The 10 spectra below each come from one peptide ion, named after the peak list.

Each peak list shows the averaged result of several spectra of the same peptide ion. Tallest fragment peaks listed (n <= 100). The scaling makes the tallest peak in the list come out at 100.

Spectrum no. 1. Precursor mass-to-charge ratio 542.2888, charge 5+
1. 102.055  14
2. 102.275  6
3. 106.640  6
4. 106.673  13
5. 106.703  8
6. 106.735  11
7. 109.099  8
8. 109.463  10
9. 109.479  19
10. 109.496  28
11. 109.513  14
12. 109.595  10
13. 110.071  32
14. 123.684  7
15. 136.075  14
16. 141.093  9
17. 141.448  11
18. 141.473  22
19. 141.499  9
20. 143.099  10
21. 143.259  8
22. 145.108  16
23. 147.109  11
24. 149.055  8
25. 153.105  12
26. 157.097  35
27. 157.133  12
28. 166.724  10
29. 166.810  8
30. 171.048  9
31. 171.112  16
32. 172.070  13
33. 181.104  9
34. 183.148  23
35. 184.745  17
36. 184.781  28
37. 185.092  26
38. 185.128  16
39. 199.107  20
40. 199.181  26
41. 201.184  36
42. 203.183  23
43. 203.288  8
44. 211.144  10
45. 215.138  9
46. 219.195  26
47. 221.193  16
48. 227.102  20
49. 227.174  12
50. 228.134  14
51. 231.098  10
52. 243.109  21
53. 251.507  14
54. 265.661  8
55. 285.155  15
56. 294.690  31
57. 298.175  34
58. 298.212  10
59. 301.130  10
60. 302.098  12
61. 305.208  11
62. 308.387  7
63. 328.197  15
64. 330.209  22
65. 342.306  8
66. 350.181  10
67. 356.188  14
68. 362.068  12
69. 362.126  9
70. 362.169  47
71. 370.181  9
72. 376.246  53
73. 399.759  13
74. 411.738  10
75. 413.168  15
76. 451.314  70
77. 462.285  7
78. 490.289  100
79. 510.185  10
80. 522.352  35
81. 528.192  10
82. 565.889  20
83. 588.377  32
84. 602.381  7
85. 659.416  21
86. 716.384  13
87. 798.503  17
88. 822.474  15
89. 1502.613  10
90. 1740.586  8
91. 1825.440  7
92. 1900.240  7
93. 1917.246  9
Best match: (itraq8)-ANPEADDATEIAGNIVYHAK(itraq8) [90%]
Matched peaks:
mz,ion
451.314,y1
522.352,y2
659.416,y3
330.209,y3^2
822.474,y4
411.738,y4^2
376.246,b1
490.289,b2
716.384,b4
243.109,internal AGN
285.155,internal GNI
302.098,internal ADD
356.188,internal IAGN
413.168,internal PEAD
528.192,internal PEADD
102.055,imm. E
110.071,imm. H
136.075,imm. Y
305.208,intact tag

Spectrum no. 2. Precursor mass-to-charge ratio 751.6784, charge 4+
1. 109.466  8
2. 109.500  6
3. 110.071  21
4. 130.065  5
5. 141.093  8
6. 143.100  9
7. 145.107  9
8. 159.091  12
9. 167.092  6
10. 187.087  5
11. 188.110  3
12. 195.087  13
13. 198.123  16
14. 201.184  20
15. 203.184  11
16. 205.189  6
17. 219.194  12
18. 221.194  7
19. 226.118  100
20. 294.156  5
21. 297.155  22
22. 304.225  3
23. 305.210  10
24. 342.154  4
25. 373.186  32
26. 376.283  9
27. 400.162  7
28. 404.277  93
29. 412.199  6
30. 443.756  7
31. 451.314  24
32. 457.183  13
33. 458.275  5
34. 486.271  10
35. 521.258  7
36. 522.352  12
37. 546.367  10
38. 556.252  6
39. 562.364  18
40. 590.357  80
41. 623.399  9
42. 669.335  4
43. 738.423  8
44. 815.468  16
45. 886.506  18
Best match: (itraq8)-VWPQAIPQFLVGHFDILDTAK(itraq8) [90%]
Matched peaks:
mz,ion
451.314,y1
522.352,y2
623.399,y3
738.423,y4
404.277,b1
590.357,b2
815.468,b4
886.506,b5
376.283,a1
562.364,a2
167.092,internal GH-CO
195.087,internal GH
198.123,internal PQ-CO
226.118,internal PQ
294.156,internal VGH
297.155,internal PQA
342.154,internal GHF
373.186,internal PQF
400.162,internal HFD
412.199,internal WPQ
457.183,internal GHFD
486.271,internal IPQF
110.071,imm. H
159.091,imm. W
305.210,intact tag

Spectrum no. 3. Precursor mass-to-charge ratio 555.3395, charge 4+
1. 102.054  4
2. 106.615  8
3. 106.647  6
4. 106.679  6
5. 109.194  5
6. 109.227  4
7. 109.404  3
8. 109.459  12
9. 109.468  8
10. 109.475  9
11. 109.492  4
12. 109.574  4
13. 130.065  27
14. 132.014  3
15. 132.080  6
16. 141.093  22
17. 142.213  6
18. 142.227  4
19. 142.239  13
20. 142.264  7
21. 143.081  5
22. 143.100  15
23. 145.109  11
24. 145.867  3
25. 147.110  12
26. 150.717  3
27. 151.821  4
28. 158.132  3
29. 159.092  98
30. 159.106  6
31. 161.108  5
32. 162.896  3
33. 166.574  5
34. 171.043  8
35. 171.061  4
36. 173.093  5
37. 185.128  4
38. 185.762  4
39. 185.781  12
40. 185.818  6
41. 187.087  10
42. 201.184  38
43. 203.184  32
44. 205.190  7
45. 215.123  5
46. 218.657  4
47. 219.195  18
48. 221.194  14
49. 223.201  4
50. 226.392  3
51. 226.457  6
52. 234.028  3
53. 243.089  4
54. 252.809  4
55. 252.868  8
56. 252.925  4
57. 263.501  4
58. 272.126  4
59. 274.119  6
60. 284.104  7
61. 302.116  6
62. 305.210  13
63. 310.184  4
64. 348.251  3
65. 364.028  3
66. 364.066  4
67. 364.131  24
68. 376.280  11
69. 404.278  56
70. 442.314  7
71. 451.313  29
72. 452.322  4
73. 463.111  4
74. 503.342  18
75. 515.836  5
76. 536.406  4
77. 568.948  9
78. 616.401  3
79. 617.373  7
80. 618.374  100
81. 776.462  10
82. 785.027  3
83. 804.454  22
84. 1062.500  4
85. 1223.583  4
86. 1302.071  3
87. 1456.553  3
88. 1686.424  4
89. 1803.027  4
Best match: (itraq8)-VVDWLAAEFK(itraq8)K(itraq8) [99%]
Matched peaks:
mz,ion
451.313,y1
442.314,y2^2
515.836,y3^2
404.278,b1
503.342,b2
618.374,b3
804.454,b4
376.280,a1
776.462,a4
272.126,internal AAE
102.054,imm. E
159.092,imm. W
305.210,intact tag
452.322,y1 iso1

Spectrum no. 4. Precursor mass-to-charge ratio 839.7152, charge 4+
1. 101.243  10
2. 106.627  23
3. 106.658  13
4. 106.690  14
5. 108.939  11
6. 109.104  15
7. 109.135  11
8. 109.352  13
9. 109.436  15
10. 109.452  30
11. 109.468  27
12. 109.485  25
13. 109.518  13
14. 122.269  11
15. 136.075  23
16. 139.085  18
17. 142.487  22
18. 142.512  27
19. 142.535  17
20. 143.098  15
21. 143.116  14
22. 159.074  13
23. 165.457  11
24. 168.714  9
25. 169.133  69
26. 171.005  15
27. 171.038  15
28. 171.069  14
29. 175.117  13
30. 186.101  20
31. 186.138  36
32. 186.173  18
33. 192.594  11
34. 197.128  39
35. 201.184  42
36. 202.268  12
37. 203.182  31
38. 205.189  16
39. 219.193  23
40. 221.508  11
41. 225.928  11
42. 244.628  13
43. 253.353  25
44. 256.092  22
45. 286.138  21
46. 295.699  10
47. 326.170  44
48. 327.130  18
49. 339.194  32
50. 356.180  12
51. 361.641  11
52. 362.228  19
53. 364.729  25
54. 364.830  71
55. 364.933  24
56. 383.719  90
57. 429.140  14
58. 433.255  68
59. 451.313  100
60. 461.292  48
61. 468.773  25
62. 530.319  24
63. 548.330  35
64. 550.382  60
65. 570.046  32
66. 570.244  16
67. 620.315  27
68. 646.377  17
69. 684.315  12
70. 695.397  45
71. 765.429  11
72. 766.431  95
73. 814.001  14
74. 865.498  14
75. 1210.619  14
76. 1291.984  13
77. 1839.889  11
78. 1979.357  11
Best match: (itraq8)-GVSFAVADASILGAPVESM(ox)TLNQQVVK(itraq8) [90%]
Matched peaks:
mz,ion
451.313,y1
550.382,y2
1210.619,y20^2
362.228,b1
461.292,b2
548.330,b3
695.397,b4
766.431,b5
865.498,b6
530.319,b3-H2O
286.138,internal VAD
326.170,internal PVE
339.194,internal LGAP

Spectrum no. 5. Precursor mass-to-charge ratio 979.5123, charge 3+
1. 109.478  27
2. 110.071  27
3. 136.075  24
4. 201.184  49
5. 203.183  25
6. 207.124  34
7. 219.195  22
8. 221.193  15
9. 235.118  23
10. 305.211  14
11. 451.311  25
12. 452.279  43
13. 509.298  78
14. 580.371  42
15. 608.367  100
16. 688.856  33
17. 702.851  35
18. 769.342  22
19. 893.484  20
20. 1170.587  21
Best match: (itraq8)-FGVPMGYGGPHAAFLATSQEYK(itraq8) [90%]
Matched peaks:
mz,ion
451.311,y1
452.279,b1
509.298,b2
608.367,b3
893.484,b6
1170.587,b9
702.851,b11^2
580.371,a3
207.124,internal PH-CO
235.118,internal PH
110.071,imm. H
136.075,imm. Y
305.211,intact tag

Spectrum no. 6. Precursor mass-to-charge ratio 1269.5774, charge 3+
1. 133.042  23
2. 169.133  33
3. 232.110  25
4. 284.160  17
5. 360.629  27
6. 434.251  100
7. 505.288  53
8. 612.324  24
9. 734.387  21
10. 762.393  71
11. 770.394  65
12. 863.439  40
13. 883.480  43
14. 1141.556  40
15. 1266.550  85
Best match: (itraq8)-EAQETC(cam)AGDPVSGEC(cam)VAAWDEVEELSAAASHAR [90%]
Matched peaks:
mz,ion
612.324,y6
770.394,y8
883.480,y9
1141.556,y11
434.251,b1
505.288,b2
762.393,b4
863.439,b5
1266.550,b9
734.387,a4
284.160,internal PVS
133.042,imm. C(cam)

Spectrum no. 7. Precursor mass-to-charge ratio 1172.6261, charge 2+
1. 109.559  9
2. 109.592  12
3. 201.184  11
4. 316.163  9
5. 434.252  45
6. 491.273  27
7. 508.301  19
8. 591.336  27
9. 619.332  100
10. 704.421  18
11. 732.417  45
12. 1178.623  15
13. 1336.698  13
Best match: (itraq8)-EGQIYLASPYTAAASALTGR [90%]
Matched peaks:
mz,ion
1178.623,y12
1336.698,y14
434.252,b1
491.273,b2
619.332,b3
732.417,b4
316.163,y3-NH3
591.336,a3
704.421,a4

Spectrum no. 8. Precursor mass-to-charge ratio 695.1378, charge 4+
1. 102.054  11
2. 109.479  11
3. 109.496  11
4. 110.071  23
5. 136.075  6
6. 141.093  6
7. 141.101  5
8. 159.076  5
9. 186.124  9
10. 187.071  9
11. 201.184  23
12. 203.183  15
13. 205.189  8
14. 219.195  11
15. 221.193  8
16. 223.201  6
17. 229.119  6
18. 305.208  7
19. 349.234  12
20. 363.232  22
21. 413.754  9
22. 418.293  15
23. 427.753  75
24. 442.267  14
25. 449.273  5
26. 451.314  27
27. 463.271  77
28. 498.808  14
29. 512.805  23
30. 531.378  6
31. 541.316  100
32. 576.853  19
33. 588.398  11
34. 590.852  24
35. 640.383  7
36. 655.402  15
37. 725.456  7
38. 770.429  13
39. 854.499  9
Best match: (itraq8)-ILGHEAVGVVESIGENVDGFK(itraq8) [99%]
Matched peaks:
mz,ion
451.314,y1
655.402,y3
770.429,y4
418.293,b1
531.378,b2
588.398,b3
725.456,b4
363.232,b4^2
854.499,b5
427.753,b5^2
463.271,b6^2
512.805,b7^2
541.316,b8^2
590.852,b9^2
640.383,b10^2
159.076,internal GE-CO
187.071,internal GE
229.119,internal VE
102.054,imm. E
110.071,imm. H
305.208,intact tag

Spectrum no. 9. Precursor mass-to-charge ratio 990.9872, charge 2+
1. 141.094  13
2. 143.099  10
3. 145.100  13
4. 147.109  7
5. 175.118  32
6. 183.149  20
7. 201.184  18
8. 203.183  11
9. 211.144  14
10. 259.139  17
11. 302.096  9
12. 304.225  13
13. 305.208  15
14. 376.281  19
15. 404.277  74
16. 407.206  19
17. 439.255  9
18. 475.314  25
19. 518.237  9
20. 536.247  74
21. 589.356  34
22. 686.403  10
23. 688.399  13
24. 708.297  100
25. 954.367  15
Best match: (itraq8)-VANPIVEMDGDEMTR [99%]
Matched peaks:
mz,ion
175.118,y1
407.206,y3
536.247,y4
708.297,y6
954.367,y8
404.277,b1
475.314,b2
589.356,b3
686.403,b4
259.139,y2-NH3
518.237,y4-H2O
376.281,a1
183.149,internal PI-CO
211.144,internal PI
302.096,internal GDE
439.255,internal PIVE
305.208,intact tag

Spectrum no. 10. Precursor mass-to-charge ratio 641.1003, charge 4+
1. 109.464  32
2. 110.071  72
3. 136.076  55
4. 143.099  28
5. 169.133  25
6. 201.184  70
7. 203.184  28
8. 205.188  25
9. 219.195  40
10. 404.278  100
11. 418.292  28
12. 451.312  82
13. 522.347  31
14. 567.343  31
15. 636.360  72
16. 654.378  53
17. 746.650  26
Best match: (itraq8)-VYSLIGGFC(cam)GSPVNFHAK(itraq8) [90%]
Matched peaks:
mz,ion
451.312,y1
522.347,y2
404.278,b1
567.343,b2
654.378,b3
636.360,b3-H2O
110.071,imm. H
136.076,imm. Y

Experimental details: Organism(s): Arabidopsis thaliana. The peptide ions were fragmented by HCD.